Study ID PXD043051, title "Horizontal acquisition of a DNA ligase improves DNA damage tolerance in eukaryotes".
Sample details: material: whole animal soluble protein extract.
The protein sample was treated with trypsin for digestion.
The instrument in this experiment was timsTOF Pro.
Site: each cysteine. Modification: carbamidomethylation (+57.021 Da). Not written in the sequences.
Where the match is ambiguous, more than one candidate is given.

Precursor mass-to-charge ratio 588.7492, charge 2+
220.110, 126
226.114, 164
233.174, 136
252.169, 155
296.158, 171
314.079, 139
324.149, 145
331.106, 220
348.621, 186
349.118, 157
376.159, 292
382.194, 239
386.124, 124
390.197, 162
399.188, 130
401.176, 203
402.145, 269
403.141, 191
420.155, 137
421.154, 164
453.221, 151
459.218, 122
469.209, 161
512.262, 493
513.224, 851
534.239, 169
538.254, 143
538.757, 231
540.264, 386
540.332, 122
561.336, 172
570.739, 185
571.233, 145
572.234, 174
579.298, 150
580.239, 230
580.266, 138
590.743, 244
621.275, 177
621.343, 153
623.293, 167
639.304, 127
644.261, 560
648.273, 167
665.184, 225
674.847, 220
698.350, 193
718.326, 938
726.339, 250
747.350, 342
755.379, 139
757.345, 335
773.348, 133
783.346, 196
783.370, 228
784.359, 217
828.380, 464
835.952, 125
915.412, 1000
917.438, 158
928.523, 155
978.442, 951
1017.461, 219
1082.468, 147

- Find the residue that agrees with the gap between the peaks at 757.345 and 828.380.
  gap=71.035; residue=alanine (A); residue mass=71.037

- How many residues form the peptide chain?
  10 residues long.

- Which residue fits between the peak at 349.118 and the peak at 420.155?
  The gap amounts to 71.037; the matching residue is alanine (A) at residue mass 71.037.

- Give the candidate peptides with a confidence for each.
  CTSAIMHWGN (99%)

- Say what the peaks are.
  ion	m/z
y3	376.159
y4	513.224
y5	644.261
y6	757.345
y7	828.380
y8	915.412
b3	349.118
b4	420.155
b7++	401.176
b3-H2O	331.106
b4-H2O	402.145
precursor-NH3++	580.239
internal IMH	382.194

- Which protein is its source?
  Myosin heavy chain (EDS130_LOCUS17796, A0A814KYG7, Adineta ricciae), residues 359 to 368 (shared; other genes: 2).